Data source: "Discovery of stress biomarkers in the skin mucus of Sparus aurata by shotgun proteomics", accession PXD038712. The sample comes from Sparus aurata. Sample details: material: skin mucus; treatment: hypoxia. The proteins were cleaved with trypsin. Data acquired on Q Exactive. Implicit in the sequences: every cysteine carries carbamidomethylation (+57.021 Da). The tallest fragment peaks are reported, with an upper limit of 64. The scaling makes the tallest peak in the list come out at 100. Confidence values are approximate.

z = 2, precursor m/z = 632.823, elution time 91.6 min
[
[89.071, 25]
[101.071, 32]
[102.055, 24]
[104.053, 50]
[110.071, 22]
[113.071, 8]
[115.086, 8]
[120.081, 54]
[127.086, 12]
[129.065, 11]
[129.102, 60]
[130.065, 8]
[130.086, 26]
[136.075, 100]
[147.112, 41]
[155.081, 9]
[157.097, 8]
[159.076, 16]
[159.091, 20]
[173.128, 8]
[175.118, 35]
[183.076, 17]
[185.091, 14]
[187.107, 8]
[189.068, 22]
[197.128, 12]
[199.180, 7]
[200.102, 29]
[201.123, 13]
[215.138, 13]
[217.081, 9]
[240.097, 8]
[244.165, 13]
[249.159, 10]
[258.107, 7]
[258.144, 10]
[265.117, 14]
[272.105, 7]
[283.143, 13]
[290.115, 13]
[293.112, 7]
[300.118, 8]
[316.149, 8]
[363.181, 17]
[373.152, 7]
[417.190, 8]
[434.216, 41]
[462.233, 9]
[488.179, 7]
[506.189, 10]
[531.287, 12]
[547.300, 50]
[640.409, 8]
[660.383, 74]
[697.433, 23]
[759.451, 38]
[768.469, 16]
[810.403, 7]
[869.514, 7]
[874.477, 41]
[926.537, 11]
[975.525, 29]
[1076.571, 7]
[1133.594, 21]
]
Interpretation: MGTTDVLIAGMR
Estimated probability: 0.99
Mods: none
Chemical formula: C52H93N15O17S2
Protein: E1 ubiquitin-activating enzyme (uba7, A0A671XK77)
Taxon: Sparus aurata
Observed mass: 1263.631 Da
Stretches of unproven order: G10-M11
Annotation:
[
[89.071, 25] "?"
[101.071, 32] "?"
[102.055, 24] "?"
[104.053, 50] "immonium M"
[110.071, 22] "?"
[113.071, 8] "?"
[115.086, 8] "?"
[120.081, 54] "?"
[127.086, 12] "?"
[129.065, 11] "?"
[129.102, 60] "?"
[130.065, 8] "?"
[130.086, 26] "?"
[136.075, 100] "?"
[147.112, 41] "?"
[155.081, 9] "?"
[157.097, 8] "?"
[159.076, 16] "?"
[159.091, 20] "?"
[173.128, 8] "?"
[175.118, 35] "y1"
[183.076, 17] "?"
[185.091, 14] "?"
[187.107, 8] "?"
[189.068, 22] "b2"
[197.128, 12] "?"
[199.180, 7] "?"
[200.102, 29] "?"
[201.123, 13] "?"
[215.138, 13] "?"
[217.081, 9] "?"
[240.097, 8] "?"
[244.165, 13] "?"
[249.159, 10] "?"
[258.107, 7] "?"
[258.144, 10] "?"
[265.117, 14] "?"
[272.105, 7] "b3-H2O"
[283.143, 13] "?"
[290.115, 13] "b3"
[293.112, 7] "?"
[300.118, 8] "?"
[316.149, 8] "int TDV"
[363.181, 17] "y3"
[373.152, 7] "b4-H2O"
[417.190, 8] "y4-NH3"
[434.216, 41] "y4"
[462.233, 9] "?"
[488.179, 7] "b5-H2O"
[506.189, 10] "b5"
[531.287, 12] "?"
[547.300, 50] "y5"
[640.409, 8] "?"
[660.383, 74] "y6"
[697.433, 23] "?"
[759.451, 38] "y7"
[768.469, 16] "?"
[810.403, 7] "?"
[869.514, 7] "?"
[874.477, 41] "y8"
[926.537, 11] "?"
[975.525, 29] "y9"
[1076.571, 7] "y10"
[1133.594, 21] "y11"
]